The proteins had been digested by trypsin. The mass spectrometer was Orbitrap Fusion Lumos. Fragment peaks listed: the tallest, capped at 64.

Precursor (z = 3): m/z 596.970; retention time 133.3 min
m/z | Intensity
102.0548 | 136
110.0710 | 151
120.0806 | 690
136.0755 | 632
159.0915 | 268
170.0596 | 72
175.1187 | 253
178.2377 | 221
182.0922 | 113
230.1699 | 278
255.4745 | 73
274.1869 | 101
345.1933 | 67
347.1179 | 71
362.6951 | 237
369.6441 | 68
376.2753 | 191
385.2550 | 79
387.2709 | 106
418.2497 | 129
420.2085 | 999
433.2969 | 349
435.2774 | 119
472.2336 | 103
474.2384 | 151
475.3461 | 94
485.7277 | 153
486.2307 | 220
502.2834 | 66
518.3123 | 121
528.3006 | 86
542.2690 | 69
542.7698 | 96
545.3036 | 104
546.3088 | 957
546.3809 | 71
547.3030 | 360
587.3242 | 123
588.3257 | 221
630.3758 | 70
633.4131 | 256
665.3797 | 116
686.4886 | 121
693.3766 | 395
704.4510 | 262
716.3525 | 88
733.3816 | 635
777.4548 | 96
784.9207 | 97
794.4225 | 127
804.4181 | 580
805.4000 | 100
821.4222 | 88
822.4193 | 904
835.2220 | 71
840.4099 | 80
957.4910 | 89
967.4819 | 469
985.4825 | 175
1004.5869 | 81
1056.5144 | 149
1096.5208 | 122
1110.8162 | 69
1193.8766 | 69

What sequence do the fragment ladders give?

Precursor record: m/z 596.970 | charge 3+ | neutral mass 1787.888 Da.

Take water plus a proton (19.018) as the start and read the y series from the C-terminus:
y1 175.1187: +156.1009 = R
y2 274.1869: +99.0682 = V
y3 387.2709: +113.0840 = L/I
y4 547.3030: +160.0321 = C(+57.02)
y5 733.3816: +186.0786 = W
y6 804.4181: +71.0365 = A
y7 967.4819: +163.0638 = Y
y8 1096.5208: +129.0389 = E
Interval from the last y ion to the full peptide (MH+): 692.37 = a gap, not read here

b ions in order from the N-terminus, measured from a proton (1.007):
b2 418.2497: +417.2424 = a gap that fits G + M, or S + T, after taking off the terminal +229.16 (order open)
b3 546.3088: +128.0591 = Q
b4 693.3766: +147.0678 = F
b5 822.4193: +129.0427 = E
b6 985.4825: +163.0632 = Y
b7 1056.5144: +71.0319 = A

The steps fix [417.2424 Da]QFEYAWC(+57.02)LVR, where a mass stands for residues that they leave open. Mass does not tell L from I, so L stands for either.

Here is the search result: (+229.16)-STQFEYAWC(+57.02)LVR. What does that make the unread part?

417.2424: (+229.16)-ST, 417.243 by calculation
The peptide's calculated mass is 1787.887 Da.

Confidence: 99%
Interpreted peaks:
546.3088: b3
822.4193: b5
120.0806: immonium F
733.3816: y5
136.0755: immonium Y
804.4181: y6
967.4819: y7
693.3766: b4
547.3030: y4
230.1699: intact tag
159.0915: immonium W
175.1187: y1
985.4825: b6
1056.5144: b7
102.0548: immonium E
418.2497: b2
794.4225: a5
1096.5208: y8
518.3123: a3
665.3797: a4
387.2709: y3
274.1869: y2
805.4000: b5-NH3
957.4910: a6
716.3525: y5-NH3
528.3006: b3-H2O
347.1179: internal-WC(+57.02)